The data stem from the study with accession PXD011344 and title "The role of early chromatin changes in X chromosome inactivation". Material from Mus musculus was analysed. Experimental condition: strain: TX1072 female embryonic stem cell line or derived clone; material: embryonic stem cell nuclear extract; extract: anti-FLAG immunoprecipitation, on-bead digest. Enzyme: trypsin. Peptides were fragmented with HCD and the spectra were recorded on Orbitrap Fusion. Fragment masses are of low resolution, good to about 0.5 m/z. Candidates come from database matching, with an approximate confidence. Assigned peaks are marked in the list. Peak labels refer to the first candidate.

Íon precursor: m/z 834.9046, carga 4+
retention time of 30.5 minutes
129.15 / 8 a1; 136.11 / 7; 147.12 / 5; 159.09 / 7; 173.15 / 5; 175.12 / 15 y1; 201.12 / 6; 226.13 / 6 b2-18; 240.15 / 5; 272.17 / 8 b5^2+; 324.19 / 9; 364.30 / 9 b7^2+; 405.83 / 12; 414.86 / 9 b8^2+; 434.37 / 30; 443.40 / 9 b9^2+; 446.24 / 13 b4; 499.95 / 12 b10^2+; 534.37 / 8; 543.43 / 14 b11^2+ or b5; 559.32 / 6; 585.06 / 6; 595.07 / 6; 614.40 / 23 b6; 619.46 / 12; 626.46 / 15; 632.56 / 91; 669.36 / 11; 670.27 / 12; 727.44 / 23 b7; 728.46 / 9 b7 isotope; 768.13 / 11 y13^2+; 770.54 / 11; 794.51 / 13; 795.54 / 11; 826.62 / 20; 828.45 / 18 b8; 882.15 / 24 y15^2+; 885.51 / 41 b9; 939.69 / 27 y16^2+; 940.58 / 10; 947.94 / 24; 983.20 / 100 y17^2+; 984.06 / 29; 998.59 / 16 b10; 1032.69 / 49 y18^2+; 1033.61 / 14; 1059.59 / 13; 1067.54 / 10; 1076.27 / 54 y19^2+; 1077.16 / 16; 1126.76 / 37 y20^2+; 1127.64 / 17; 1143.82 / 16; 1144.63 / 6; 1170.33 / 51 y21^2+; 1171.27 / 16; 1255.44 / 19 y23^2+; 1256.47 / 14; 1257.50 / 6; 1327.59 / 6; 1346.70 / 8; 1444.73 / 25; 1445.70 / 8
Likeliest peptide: RSSDPALTGLSTSVSDNNFSSEEPSRKNPTR (confident, 99%)
PTMs: none | Molecular formula: C136H222N44O54 | Explained intensity: 52% | Bonds covered: 15 of 30 | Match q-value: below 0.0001 | Protein match: Partitioning defective 3 homolog (Pard3, Q99NH2)